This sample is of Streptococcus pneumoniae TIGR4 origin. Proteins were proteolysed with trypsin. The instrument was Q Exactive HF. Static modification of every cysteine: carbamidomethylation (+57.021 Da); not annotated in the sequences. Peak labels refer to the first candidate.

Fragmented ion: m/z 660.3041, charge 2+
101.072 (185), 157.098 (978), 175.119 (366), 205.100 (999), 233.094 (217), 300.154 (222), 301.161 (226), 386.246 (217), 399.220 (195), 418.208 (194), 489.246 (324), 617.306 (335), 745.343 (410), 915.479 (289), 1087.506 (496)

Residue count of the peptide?
13 residues.

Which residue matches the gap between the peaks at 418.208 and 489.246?
The spacing of 71.038 matches alanine (A), whose residue mass is 71.037.

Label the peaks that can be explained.
y1 (175.119), y4 (418.208), y5 (489.246), y6 (617.306), y9 (915.479), y11 (1087.506), b2 (233.094), y6-18^2+ (300.154), a2 (205.100), immonium Q (101.072)

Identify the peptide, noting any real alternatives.
TMGDGLQQAAGDR (prob. 99%)

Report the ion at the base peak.
m/z 205.100 is due to a2, that is, the first 2 residues (TM), charge 1+, minus CO.

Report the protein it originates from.
Na/Pi cotransporter II-related protein (SP_0496, A0A0H2UNQ0), residues 25 to 37.